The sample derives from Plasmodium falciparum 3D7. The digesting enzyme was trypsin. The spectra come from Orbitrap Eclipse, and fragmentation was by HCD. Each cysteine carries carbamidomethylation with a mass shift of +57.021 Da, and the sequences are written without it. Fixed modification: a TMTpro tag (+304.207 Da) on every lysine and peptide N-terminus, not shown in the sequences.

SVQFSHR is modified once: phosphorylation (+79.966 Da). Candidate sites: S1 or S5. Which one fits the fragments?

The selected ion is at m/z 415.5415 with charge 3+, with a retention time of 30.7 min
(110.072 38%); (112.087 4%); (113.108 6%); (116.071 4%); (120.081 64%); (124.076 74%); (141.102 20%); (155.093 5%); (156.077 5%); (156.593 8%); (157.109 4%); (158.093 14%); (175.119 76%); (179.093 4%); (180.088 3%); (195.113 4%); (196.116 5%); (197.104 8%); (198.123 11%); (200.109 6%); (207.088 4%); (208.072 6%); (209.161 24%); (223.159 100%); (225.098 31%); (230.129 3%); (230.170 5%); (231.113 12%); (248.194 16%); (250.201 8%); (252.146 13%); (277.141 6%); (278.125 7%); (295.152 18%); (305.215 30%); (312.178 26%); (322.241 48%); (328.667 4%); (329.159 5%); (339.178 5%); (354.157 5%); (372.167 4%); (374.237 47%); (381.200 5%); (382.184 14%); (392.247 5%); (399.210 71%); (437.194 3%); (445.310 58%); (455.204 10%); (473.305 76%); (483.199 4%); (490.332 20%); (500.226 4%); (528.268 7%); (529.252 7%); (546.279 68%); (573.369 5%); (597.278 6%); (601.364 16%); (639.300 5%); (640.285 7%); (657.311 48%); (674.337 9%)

The modification must be on S1, not on S5, to fit y3 at 399.210, y4 at 546.279 and y5 at 674.337. The position is S1, as in S(ph)VQFSHR.

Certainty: high
Peak identities: y1 +R 175.119, y2 +H 312.178, y2 2+ 156.593, y3 +S 399.210, y3 2+ 200.109, y4 +F 546.279, y5 +Q 674.337, y1-H2O 157.109, y1-NH3 158.093, y2-NH3 295.152, y3-H2O 381.200, y3-NH3 382.184, y4-H2O 528.268, y4-NH3 529.252, y5-NH3 657.311, y5-H2O 2+ 328.667, y5-NH3 2+ 329.159, b2-H3PO4 473.305, b3-H3PO4 601.364, internal SH-CO 197.104, internal SH-H2O 207.088, internal SH 225.098, internal FSH-H2O 354.157, internal FSH 372.167, internal QFSH 500.226, immonium H 110.072, immonium R-NH3 112.087, immonium F 120.081, intact tag 305.215